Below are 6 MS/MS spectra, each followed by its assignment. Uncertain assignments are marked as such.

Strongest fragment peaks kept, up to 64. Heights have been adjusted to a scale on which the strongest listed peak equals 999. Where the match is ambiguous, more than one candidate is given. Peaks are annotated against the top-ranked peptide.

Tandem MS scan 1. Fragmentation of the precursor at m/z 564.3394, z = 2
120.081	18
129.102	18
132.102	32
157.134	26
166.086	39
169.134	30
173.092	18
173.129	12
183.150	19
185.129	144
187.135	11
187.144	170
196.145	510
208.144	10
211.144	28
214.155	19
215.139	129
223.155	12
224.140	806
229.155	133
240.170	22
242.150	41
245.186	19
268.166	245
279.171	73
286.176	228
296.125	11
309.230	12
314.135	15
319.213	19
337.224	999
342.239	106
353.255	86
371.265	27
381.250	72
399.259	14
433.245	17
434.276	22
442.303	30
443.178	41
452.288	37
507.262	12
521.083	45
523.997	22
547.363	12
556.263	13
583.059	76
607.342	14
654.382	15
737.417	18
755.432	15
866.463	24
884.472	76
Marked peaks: -
Candidate peptides: unidentified
Observed mass: 1126.664 Da

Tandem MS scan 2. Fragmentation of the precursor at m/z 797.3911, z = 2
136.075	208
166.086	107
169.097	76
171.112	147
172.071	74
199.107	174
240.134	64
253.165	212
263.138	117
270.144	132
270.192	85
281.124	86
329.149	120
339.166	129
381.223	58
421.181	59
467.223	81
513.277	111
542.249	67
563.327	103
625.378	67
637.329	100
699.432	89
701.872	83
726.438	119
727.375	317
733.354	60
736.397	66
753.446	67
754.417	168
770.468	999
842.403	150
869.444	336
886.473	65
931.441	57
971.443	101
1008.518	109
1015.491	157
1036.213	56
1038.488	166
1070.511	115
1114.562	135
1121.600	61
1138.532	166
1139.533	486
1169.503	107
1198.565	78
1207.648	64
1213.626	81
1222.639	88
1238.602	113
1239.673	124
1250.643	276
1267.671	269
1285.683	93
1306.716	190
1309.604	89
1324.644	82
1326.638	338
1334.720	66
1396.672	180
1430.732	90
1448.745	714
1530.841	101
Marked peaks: 166.086 y1, 563.327 y5, 1138.532 y10, 1324.644 y12, 199.107 b2, 270.144 b3, 339.166 b4-H2O, 171.112 a2
Candidate peptides: {"TPASVTSEEEVRAAF": 0.90}
Calculated monoisotopic mass: 1592.7682 Da
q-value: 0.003
Source protein: 3-hydroxyacyl-CoA dehydrogenase type-2 (ard-1, Q19102)
Observed mass: 1592.768 Da

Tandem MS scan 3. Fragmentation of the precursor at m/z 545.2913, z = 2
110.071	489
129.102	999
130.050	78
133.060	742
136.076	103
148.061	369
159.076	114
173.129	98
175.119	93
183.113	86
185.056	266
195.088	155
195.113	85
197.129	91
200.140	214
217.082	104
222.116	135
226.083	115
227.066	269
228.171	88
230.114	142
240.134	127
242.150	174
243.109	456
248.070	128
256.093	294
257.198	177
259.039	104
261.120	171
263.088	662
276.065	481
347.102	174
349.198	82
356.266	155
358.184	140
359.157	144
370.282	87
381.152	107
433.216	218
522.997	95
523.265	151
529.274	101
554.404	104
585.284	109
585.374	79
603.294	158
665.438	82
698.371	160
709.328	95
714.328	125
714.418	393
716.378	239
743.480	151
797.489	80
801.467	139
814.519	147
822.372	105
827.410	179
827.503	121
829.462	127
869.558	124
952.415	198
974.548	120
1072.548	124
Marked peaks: 148.061 y1, 263.088 y2, 257.198 b2, 356.266 b3, 585.374 b5, 714.418 b6, 827.503 b7, 130.050 y1-H2O, 349.198 b6-NH3(2+)
Candidate peptides: {"KKVTQEIDE": 0.95}
Calculated monoisotopic mass: 1088.5714 Da
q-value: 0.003
Source protein: Methylmalonic aciduria and homocystinuria type D homolog, mitochondrial (mmad-1, Q9XWC9)
Observed mass: 1088.568 Da
Probable second peptide in the scan: DC[+57.0215]AKKIIQN/2 at m/z 545.29, with 133.060 y1, 261.120 y2, 276.065 b2, 347.102 b3, 603.294 b5, 716.378 b6, 743.480 y6, 814.519 y7, 829.462 b7, 974.548 y8

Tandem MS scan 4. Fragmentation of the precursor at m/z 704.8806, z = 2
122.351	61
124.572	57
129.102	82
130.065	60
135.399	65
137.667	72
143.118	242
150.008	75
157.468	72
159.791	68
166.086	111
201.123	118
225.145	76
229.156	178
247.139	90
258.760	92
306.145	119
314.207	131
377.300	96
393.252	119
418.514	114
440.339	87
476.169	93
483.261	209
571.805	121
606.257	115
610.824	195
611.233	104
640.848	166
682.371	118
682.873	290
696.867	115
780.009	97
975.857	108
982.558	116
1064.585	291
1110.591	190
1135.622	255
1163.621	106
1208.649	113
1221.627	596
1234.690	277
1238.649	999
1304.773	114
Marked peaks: -
Candidate peptides: none found
Observed mass: 1407.747 Da

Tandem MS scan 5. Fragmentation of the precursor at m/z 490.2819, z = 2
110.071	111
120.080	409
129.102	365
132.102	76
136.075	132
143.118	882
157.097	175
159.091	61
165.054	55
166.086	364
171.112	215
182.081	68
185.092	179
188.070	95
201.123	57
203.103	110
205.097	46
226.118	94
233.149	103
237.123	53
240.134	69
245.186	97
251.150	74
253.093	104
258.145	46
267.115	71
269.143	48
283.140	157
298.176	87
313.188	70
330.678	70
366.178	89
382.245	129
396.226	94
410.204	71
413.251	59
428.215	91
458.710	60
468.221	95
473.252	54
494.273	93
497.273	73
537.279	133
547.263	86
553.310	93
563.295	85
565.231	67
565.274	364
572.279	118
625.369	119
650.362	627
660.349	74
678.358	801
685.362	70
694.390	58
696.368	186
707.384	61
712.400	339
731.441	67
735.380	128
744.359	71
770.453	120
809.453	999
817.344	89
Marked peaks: 132.102 y1, 245.186 y2, 382.245 y3, 497.273 y4, 625.369 y5, 313.188 y5(2+), 712.400 y6, 809.453 y7, 171.112 b2, 735.380 b7, 240.134 y4-H2O(2+), 694.390 y6-H2O, 396.226 y7-H2O(2+), 143.118 a2, 707.384 a7, 298.176 LPS internal, 366.178 DHI internal, 428.215 PSKD internal, 468.221 SKDH internal, 494.273 KDHI internal, 565.274 PSKDH internal, 678.358 PSKDHI internal, 110.071 immonium H
Candidate peptides: {"GLPSKDHIL": 0.85, "PSKDHILGL": 0.15}
The evidence is split between these peptides.
Calculated monoisotopic mass: 978.5498 Da
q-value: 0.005
Observed mass: 978.549 Da

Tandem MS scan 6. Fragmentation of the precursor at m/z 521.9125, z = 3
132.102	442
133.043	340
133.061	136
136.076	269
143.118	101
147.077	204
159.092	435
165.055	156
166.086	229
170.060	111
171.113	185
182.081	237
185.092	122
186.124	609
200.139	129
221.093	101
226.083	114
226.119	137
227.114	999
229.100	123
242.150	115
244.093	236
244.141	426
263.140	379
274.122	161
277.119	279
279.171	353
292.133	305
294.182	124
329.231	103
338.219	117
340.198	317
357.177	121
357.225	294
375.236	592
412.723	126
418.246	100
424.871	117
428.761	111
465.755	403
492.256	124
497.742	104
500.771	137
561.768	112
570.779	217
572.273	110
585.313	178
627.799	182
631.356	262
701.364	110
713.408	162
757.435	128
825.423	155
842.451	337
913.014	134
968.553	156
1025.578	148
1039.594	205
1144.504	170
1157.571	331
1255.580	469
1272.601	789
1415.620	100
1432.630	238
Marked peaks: 132.102 y1, 292.133 y2, 200.139 b2, 585.313 b5, 713.408 b6, 842.451 b7, 1157.571 b9, 1272.601 b10, 1432.630 b11, 274.122 y2-H2O, 825.423 b7-NH3, 412.723 b7-H2O(2+), 570.779 b9-NH3(2+), 1255.580 b10-NH3, 627.799 b10-H2O(2+), 1415.620 b11-NH3, 133.043 immonium C(cam), 159.092 immonium W
Candidate peptides: {"KADRNKEWEDC[+57.0215]L": 0.98}
Calculated monoisotopic mass: 1562.7147 Da
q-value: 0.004
Source protein: Eukaryotic translation initiation factor 4E-3 (ife-3, O61955)
Observed mass: 1562.716 Da

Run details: The sample was taken from Caenorhabditis elegans. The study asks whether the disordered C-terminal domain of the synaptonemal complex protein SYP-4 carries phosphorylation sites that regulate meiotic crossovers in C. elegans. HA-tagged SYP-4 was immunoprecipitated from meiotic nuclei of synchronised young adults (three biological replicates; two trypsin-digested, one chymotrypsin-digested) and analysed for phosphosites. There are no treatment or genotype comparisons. The proteins had been digested by chymotrypsin.